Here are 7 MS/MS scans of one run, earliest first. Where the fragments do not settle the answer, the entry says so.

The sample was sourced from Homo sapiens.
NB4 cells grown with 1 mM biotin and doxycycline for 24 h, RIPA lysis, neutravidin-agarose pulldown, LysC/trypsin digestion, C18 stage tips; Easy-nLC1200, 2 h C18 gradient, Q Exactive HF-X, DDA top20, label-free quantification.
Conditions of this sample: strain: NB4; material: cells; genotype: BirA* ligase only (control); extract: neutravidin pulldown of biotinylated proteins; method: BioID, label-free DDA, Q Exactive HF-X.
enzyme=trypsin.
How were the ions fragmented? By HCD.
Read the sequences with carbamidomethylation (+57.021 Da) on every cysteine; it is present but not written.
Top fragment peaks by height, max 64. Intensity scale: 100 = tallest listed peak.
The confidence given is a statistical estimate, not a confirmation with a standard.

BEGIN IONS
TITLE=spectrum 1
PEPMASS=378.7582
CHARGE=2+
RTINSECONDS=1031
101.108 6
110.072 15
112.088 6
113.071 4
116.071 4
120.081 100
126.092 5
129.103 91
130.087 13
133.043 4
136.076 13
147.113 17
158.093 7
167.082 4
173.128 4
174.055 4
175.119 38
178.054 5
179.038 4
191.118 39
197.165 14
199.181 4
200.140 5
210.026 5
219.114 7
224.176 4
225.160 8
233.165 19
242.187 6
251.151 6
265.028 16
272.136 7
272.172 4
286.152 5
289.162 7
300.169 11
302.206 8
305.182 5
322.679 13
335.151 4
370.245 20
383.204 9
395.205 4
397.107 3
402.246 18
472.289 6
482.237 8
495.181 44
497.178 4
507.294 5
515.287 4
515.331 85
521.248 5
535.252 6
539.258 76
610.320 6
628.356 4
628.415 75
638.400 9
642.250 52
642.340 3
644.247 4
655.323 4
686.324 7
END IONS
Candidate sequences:
- KILGAVR | likely
Annotation: 175.119 [y(1)], 402.246 [y(4)], 515.331 [y(5)], 628.415 [y(6)], 242.187 [b(2)], 158.093 [y(1)-NH3], 224.176 [b(2)-H2O], 225.160 [b(2)-NH3], 233.165 [b(5)-H2O²⁺], 101.108 [a(1)], 370.245 [precursor-NH3²⁺], 112.088 [imm R-NH3]
Probably mixed in: AFGSGYR/2 at m/z 379.19, with 219.114 [b(2)], 395.205 [y(3)], 482.237 [y(4)], 539.258 [y(5)], 686.324 [y(6)]

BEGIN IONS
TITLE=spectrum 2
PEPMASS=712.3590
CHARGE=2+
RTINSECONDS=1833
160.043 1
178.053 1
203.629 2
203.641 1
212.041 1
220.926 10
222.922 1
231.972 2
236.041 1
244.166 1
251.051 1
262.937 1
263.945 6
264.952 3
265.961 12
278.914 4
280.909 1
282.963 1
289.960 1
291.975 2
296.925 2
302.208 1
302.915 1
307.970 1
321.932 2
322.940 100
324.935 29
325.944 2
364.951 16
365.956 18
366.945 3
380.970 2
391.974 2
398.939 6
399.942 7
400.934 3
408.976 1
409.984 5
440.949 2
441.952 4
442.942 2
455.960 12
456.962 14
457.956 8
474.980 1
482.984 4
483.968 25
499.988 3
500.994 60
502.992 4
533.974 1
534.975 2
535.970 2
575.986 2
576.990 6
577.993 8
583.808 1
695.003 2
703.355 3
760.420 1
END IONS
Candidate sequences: unassigned

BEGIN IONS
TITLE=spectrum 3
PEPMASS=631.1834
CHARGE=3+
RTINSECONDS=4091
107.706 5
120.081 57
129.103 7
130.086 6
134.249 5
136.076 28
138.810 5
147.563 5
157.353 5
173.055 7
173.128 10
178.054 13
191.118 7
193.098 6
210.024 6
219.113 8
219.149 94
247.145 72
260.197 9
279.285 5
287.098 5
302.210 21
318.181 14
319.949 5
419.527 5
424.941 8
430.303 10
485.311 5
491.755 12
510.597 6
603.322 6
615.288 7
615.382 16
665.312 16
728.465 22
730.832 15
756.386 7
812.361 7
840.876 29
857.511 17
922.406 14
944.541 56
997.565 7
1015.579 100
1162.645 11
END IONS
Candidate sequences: no peptide assigned
Part of the spectrum fits: VFASELNAGIIK/2 at m/z 631.36, with 247.145 [b(2)], 260.197 [y(2)], 318.181 [b(3)], 430.303 [y(4)], 615.382 [y(6)], 728.465 [y(7)], 857.511 [y(8)], 944.541 [y(9)], 1015.579 [y(10)], 1162.645 [y(11)]

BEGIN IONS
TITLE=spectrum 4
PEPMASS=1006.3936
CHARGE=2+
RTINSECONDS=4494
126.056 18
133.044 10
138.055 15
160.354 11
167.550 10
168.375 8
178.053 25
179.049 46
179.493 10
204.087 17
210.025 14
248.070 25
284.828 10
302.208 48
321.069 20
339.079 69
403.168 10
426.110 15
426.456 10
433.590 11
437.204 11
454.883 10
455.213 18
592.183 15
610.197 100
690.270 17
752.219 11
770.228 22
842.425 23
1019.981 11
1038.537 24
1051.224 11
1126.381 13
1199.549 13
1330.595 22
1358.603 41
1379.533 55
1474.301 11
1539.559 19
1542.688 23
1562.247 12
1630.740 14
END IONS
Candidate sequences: not identified

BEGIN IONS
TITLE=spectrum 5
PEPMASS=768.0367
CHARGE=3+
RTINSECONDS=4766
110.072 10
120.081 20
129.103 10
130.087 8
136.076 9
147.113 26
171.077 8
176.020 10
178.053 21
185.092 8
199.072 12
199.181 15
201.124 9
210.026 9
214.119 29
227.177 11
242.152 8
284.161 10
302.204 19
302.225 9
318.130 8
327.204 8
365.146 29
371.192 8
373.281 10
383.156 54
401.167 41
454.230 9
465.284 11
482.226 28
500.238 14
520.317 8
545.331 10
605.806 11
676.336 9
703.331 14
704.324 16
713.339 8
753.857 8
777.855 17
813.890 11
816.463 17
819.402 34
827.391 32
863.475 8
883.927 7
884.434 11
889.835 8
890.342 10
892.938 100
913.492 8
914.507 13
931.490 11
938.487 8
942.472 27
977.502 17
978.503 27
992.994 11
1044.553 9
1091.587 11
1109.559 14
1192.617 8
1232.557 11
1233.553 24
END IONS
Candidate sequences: no reliable match

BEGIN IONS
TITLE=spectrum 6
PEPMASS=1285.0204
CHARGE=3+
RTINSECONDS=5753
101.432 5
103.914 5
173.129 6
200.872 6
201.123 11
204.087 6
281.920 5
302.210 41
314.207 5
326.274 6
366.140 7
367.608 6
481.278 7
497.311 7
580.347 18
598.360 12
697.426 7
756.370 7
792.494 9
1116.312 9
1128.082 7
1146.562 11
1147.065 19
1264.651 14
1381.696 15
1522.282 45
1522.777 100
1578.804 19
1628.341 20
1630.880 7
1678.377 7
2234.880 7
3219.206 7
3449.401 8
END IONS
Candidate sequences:
- TVLGQVVLPGEELLLPEQEDAEGPGGAVERPLSLNAR | toss-up
Annotation: 1146.562 [y(22)²⁺], 1522.282 [y(29)²⁺], 1578.804 [y(30)²⁺], 1628.341 [y(31)²⁺], 201.123 [b(2)], 314.207 [b(3)], 598.360 [b(6)], 697.426 [b(7)], 481.278 [b(5)-H2O], 580.347 [b(6)-H2O], 792.494 [b(8)-H2O], 173.129 [a(2)], 1147.065 [y(22)²⁺+i], 1522.777 [y(29)²⁺+i]

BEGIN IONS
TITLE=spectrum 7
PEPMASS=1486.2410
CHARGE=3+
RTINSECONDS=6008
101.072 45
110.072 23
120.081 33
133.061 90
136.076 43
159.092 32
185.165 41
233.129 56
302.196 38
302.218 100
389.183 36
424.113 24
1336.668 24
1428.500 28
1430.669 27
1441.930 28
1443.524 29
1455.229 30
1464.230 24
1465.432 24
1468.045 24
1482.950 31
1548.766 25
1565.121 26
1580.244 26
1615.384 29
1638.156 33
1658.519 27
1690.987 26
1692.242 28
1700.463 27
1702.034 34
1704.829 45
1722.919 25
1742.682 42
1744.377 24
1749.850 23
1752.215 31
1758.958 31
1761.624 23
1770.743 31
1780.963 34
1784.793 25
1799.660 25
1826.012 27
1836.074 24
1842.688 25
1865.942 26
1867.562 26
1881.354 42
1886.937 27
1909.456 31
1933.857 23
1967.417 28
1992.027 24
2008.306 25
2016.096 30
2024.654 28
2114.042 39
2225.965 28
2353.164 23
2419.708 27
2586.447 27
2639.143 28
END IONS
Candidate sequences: not identified